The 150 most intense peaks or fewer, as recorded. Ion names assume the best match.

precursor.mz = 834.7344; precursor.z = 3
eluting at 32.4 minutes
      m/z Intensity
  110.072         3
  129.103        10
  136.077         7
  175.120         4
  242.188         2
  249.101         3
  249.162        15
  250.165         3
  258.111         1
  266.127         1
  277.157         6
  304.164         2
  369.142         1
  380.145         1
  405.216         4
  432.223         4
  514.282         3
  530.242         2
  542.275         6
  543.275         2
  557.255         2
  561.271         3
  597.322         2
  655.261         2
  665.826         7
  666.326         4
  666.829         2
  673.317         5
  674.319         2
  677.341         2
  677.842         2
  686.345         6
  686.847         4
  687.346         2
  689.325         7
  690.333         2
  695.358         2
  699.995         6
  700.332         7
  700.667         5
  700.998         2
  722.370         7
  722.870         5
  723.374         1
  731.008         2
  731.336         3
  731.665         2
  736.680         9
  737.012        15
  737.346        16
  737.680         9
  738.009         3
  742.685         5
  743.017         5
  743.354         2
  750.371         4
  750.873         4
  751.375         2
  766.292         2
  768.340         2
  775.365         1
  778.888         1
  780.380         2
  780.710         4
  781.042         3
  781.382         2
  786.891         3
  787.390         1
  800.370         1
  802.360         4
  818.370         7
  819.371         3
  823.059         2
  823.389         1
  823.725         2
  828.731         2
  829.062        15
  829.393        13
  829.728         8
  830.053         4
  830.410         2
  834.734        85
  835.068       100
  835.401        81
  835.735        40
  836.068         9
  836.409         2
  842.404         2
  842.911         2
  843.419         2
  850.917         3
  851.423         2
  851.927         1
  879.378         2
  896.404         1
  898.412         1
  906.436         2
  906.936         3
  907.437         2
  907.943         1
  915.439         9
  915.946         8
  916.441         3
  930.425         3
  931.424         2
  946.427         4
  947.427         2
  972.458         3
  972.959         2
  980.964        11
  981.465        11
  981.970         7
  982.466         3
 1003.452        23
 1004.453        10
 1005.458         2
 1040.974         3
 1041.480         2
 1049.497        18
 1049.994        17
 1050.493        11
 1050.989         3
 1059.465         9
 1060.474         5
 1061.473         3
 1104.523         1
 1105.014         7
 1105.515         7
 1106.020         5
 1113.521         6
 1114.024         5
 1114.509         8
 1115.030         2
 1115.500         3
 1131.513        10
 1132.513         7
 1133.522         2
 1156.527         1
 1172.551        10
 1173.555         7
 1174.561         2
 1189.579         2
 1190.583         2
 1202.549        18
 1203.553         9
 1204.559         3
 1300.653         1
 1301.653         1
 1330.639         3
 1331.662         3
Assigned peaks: imm H (110.072) | imm Y (136.077) | y1 (175.120) | LK internal (242.188) | a2 (249.162) | a2 isotope (250.165) | EQ internal (258.111) | QH internal (266.127) | b2 (277.157) | y2 (304.164) | b3 (405.216) | y3 (432.223) | a4 (514.282) | b8++ (530.242) | b4 (542.275) | b4 isotope (543.275) | y9-H2O++ (557.255) | y4 (561.271) | y11++ (665.826) | y11++ isotope (666.326) | y11++ 2nd isotope (666.829) | b5 (673.317) | b5 isotope (674.319) | b11-H2O++ (677.341) | b11-H2O++ isotope (677.842) | b11++ (686.345) | b11++ isotope (686.847) | b11++ 2nd isotope (687.346) | y5 (689.325) | y5 isotope (690.333) | y17+++ (699.995) | y17+++ isotope (700.332) | y17+++ 2nd isotope (700.667) | y17+++ 3rd isotope (700.998) | y12++ (722.370) | y12++ isotope (722.870) | y12++ 2nd isotope (723.374) | y18+++ (742.685) | y18+++ isotope (743.017) | y18+++ 2nd isotope (743.354) | b12++ (750.371) | b12++ isotope (750.873) | b12++ 2nd isotope (751.375) | b13++ (778.888) | y19+++ (780.380) | y19+++ isotope (780.710) | y19+++ 2nd isotope (781.042) | y19+++ 3rd isotope (781.382) | y13++ (786.891) | y13++ isotope (787.390) | b6 (802.360) | y6 (818.370) | y6 isotope (819.371) | parent-H2O+++ (828.731) | parent-NH3+++ (829.062) | parent-NH3+++ isotope (829.393) | parent-NH3+++ 2nd isotope (829.728) | parent+++ (834.734) | parent+++ isotope (835.068) | parent+++ 2nd isotope (835.401) | parent+++ 3rd isotope (835.735) | y14-NH3++ (842.404) | y14-NH3++ isotope (842.911) | y14-NH3++ 2nd isotope (843.419) | y14++ (850.917) | y14++ isotope (851.423) | y14++ 2nd isotope (851.927) | y15-H2O++ (906.436) | y15-H2O++ isotope (906.936) | y15-H2O++ 2nd isotope (907.437) | y15-H2O++ 3rd isotope (907.943) | y15++ (915.439) | y15++ isotope (915.946) | y15++ 2nd isotope (916.441) | b7 (930.425) | b7 isotope (931.424) | y7 (946.427) | y7 isotope (947.427) | y16-NH3++ (972.458) | y16-NH3++ isotope (972.959) | y16++ (980.964) | y16++ isotope (981.465) | y16++ 2nd isotope (981.970) | y16++ 3rd isotope (982.466) | y8 (1003.452) | y8 isotope (1004.453) | y8 2nd isotope (1005.458) | y17-NH3++ (1040.974) | y17-NH3++ isotope (1041.480) | y17++ (1049.497) | y17++ isotope (1049.994) | y17++ 2nd isotope (1050.493) | y17++ 3rd isotope (1050.989) | b8 (1059.465) | b8 isotope (1060.474) | b8 2nd isotope (1061.473) | y18-H2O++ (1104.523) | y18-NH3++ (1105.014) | y18-NH3++ isotope (1105.515) | y18-NH3++ 2nd isotope (1106.020) | y18++ (1113.521) | y18++ isotope (1114.024) | y9 (1131.513) | y9 isotope (1132.513) | y9 2nd isotope (1133.522) | b9 (1172.551) | b9 isotope (1173.555) | b9 2nd isotope (1174.561) | y10 (1202.549) | y10 isotope (1203.553) | y10 2nd isotope (1204.559) | b10 (1300.653) | b10 isotope (1301.653) | y11 (1330.639)
Assignment: YIQHMEQELKAQGQEQEQER
Assignment confidence: confident
PTMs: none; Theoretical neutral mass: 2501.1605 Da; Cleavages seen: 19 of 19; Measured neutral mass: 2501.181 Da

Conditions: Sample source (organism): Homo sapiens. The digestion used trypsin. Acquired with HCD fragmentation.